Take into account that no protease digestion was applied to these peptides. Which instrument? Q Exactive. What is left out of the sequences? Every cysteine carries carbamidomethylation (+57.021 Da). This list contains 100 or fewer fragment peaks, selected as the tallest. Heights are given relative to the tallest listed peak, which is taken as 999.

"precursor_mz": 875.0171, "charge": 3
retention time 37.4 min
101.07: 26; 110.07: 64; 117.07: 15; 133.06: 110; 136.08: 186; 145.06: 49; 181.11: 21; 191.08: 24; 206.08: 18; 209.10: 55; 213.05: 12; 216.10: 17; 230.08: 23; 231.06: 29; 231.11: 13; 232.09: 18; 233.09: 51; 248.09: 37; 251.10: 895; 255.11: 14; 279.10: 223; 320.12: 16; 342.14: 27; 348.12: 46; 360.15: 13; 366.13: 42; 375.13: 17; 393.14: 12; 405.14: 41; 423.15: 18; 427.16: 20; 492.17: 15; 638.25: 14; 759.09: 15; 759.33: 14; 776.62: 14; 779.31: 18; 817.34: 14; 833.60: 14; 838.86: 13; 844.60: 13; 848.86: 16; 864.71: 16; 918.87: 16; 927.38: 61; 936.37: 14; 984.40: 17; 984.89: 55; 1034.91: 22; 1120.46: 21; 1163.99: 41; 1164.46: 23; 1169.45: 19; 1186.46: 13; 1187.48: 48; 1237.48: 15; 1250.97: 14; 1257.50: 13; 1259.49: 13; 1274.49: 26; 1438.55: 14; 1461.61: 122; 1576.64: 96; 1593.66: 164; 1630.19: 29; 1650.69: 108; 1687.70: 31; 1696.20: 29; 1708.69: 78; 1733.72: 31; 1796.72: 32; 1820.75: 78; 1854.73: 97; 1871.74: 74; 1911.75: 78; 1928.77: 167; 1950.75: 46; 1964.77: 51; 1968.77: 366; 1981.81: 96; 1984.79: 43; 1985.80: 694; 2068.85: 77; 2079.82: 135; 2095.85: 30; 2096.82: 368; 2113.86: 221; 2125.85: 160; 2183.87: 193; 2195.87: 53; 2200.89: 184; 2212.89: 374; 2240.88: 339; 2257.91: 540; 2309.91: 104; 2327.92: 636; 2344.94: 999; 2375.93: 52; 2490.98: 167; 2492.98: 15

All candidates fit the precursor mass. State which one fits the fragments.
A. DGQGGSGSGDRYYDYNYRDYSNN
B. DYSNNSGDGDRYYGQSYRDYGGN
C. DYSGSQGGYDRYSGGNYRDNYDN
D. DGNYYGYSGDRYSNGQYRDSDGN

Which one? C, DYSGSQGGYDRYSGGNYRDNYDN.

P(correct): 0.99
Ion assignments: imm(Q) at 101.07, internal SG-CO at 117.07, y1 at 133.06, imm(Y) at 136.08, internal SG at 145.06, internal SQ at 216.10, y2-H2O at 230.08, y2-NH3 at 231.06, internal SGS at 232.09, y2 at 248.09, a2 at 251.10, b2 at 279.10, b3-H2O at 348.12, internal SGSQ at 360.15, b3 at 366.13, y3-H2O at 393.14, b4-H2O at 405.14, b4 at 423.15, b5-H2O at 492.17, b6 at 638.25, y6-NH3 at 779.31, y15-H2O++ at 927.38, y15++ at 936.37, y17-H2O++ at 984.40, y17-NH3++ at 984.89, y20-H2O++ at 1120.46, y21-H2O++ at 1163.99, y21-NH3++ at 1164.46, b11-NH3 at 1169.45, b11 at 1186.46, y10 at 1187.48, b22-NH3++ at 1237.48, y11 at 1274.49, y13-NH3 at 1576.64, y13 at 1593.66, y14 at 1708.69, y15-NH3 at 1854.73, y15 at 1871.74, y16-NH3 at 1911.75, y16 at 1928.77, y17-NH3 at 1968.77, y17 at 1985.80, y18-H2O at 2095.85, y18-NH3 at 2096.82, y18 at 2113.86, y19-NH3 at 2183.87, b20-NH3 at 2195.87, y19 at 2200.89, b20 at 2212.89, y20-NH3 at 2240.88, y20 at 2257.91, y21-NH3 at 2327.92, y21 at 2344.94, b21 at 2375.93, b22 at 2490.98